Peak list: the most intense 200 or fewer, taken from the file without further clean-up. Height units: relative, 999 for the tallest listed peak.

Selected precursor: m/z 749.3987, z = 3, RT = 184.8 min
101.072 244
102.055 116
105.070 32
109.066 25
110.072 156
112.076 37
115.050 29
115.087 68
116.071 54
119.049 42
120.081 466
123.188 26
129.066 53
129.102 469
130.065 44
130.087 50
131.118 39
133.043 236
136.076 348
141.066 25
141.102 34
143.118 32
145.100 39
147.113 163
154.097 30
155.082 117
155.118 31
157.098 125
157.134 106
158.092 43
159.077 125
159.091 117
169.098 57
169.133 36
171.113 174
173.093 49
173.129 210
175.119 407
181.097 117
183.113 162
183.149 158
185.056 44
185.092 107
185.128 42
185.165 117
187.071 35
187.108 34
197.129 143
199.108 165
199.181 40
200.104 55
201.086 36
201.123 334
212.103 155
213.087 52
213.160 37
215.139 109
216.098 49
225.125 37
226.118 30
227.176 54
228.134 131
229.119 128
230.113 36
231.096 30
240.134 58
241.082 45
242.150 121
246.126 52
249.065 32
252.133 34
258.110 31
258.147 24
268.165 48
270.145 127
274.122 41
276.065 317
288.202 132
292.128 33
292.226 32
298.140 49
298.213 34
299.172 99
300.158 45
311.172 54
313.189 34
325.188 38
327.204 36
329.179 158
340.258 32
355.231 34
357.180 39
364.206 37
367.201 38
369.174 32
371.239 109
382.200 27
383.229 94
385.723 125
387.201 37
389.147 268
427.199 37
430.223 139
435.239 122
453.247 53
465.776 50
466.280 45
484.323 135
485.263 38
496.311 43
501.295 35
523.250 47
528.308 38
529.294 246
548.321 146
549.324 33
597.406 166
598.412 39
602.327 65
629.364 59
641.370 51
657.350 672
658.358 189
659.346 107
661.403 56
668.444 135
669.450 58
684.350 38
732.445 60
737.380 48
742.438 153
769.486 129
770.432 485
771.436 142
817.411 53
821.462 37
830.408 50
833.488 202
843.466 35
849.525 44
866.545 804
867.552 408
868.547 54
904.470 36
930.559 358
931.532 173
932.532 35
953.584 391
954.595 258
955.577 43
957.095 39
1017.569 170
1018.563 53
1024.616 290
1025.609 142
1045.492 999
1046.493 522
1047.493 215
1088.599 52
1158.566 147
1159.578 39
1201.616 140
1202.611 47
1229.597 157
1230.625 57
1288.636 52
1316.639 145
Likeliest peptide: RIC(cam)VQLC(cam)DLASPTALLIM(ox)R, probability 0.99
Modified residues: carbamidomethylation on C3, carbamidomethylation on C7 and oxidation on M18; Formula: C95H168N28O28S3; Calculated monoisotopic mass: 2245.1745 Da; Protein: Protein virilizer homolog (VIRMA, Q69YN4); Protein's organism: Homo sapiens; Observed mass: 2245.174 Da; Order not fixed by the main ion series: R1-C3, C7-D8, I17-M18
Annotated peaks: 175.119 is y(1)+; 435.239 is y(3)+; 548.321 is y(4)+; 661.403 is y(5)+; 732.445 is y(6)+; 833.488 is y(7)+; 930.559 is y(8)+; 465.776 is y(8)++; 1017.569 is y(9)+; 1088.599 is y(10)+; 430.223 is b(3)+; 529.294 is b(4)+; 657.350 is b(5)+; 329.179 is b(5)++; 770.432 is b(6)+; 385.723 is b(6)++; 1045.492 is b(8)+; 523.250 is b(8)++; 1158.566 is b(9)+; 1229.597 is b(10)+; 1316.639 is b(11)+; 158.092 is y(1)-NH3+; 371.239 is y(3)-CH4SO+; 484.323 is y(4)-CH4SO+; 597.406 is y(5)-CH4SO+; 668.444 is y(6)-CH4SO+; 866.545 is y(8)-CH4SO+; 953.584 is y(9)-CH4SO+; 1024.616 is y(10)-CH4SO+; 501.295 is a(4)+; 742.438 is a(6)+; 1201.616 is a(10)+; 252.133 is int(PTA-H2O); 270.145 is int(PTA); 298.213 is int(ALL); 300.158 is int(DLA); 340.258 is int(LLI); 383.229 is int(PTAL); 389.147 is int(LC(cam)D); 496.311 is int(PTALL); 101.072 is Imm-Q; 133.043 is Imm-C(cam); 466.280 is y(8)++ isotope; 549.324 is y(4)+ isotope; 598.412 is y(5)-CH4SO+ isotope; 658.358 is b(5)+ isotope; 669.450 is y(6)-CH4SO+ isotope; 771.436 is b(6)+ isotope; 867.552 is y(8)-CH4SO+ isotope; 868.547 is y(8)-CH4SO+ 2nd isotope; 954.595 is y(9)-CH4SO+ isotope; 1018.563 is y(9)+ isotope; 1046.493 is b(8)+ isotope; 1047.493 is b(8)+ 2nd isotope; 1159.578 is b(9)+ isotope; 1202.611 is a(10)+ isotope

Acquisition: The sample was sourced from Homo sapiens. The sample: material: peripheral blood mononuclear cells; treatment: inflammatory stimulation; extract: nuclear proteins; method: Q Exactive LC-MS/MS. The peptides result from digestion with trypsin. Fragmentation was done with HCD.